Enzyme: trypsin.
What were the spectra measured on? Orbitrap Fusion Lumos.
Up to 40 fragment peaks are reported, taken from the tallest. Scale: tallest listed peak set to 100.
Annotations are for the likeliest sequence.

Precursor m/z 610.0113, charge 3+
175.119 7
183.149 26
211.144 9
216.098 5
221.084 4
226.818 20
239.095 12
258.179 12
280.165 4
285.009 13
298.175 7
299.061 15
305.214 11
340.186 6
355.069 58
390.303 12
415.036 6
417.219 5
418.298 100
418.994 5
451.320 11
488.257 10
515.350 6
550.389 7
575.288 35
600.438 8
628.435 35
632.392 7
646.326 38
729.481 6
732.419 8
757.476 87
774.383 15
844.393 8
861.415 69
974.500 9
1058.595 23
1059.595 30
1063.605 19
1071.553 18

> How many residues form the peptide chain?
14 residues long.

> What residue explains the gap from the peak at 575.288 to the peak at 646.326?
The separation is 71.038, consistent with alanine (A) at residue mass 71.037.

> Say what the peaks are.
175.119 y1+ +R | 417.219 y3+ +NQ | 488.257 y4+ +A | 575.288 y5+ +S | 646.326 y6+ +A | 774.383 y7+ +Q | 861.415 y8+ +S | 974.500 y9+ +I | 1071.553 y10+ +P | 418.298 b1+ +[+304.2071]-L | 515.350 b2+ +P | 628.435 b3+ +I | 757.476 b4+ +E | 844.393 y8-NH3+ | 390.303 a1+ | 600.438 a3+ | 729.481 a4+ | 183.149 PI-CO internal | 211.144 PI internal | 216.098 SQ internal | 280.165 PIS-H2O internal | 298.175 PIS internal | 340.186 PIE internal | 305.214 cleaved tag

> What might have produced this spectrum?
[+304.2071]-LPIEPISQASANQR [very strong]

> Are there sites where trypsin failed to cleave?
There are none.

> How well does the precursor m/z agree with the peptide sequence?
The computed m/z is 610.0131; the error is therefore -3.0 ppm.

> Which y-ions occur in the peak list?
y1, y3, y4, y5, y6, y7, y8, y9 and y10.